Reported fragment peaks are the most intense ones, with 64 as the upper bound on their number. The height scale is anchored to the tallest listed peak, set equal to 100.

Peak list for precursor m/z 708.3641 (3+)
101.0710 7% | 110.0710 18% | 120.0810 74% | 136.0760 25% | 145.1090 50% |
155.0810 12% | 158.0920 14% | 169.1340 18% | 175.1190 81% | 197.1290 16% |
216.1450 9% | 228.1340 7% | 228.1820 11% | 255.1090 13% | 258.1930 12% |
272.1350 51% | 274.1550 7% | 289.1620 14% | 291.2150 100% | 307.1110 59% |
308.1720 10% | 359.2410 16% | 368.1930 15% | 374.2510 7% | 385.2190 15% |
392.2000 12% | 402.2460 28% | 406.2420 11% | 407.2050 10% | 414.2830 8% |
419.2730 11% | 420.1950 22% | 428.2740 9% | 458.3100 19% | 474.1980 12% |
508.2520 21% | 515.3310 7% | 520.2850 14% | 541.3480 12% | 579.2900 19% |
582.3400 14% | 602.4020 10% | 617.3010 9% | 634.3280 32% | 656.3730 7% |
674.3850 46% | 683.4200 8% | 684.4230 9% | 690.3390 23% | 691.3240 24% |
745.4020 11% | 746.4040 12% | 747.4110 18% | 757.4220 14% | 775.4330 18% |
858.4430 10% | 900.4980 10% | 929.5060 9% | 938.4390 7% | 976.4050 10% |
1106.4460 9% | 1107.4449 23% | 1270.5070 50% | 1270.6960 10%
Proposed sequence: [iTRAQ4plex]-LTVTDTPGFGDQINNDK[iTRAQ4plex]
Probability correct: 99%
Calculated mass: 2122.0786 Da
Mass error: -3.8 ppm
Intensity explained: 39%
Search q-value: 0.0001
Species: Mus musculus
Neutral mass: 2122.070 Da
Order not fixed by the main ion series: T4-D5, P7-G8, F9-Q12
Ion assignments: 291.2150 y1 +K[iTRAQ4plex], 406.2420 y2 +D, 520.2850 y3 +N, 634.3280 y4 +N, 747.4110 y5 +I, 258.1930 b1 +[iTRAQ4plex]-L, 359.2410 b2 +T, 458.3100 b3 +V, 674.3850 b5 +TD, 775.4330 b6 +T, 929.5060 b8 +PG, 617.3010 y4-NH3, 858.4430 y6-NH3, 541.3480 b4-H2O, 656.3730 b5-H2O, 757.4220 b6-H2O, 474.1980 internal PGFGD, 101.0710 imm. Q, 120.0810 imm. F, 145.1090 tag ion

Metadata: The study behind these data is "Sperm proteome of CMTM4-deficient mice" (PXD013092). Taxonomy: Mus musculus. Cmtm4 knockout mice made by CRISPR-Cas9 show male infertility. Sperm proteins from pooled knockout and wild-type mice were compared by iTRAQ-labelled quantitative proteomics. Sample conditions: material: sperm; itraq mix: Cmtm4 knockout and wild type. The digestion used trypsin. Which instrument? Q Exactive.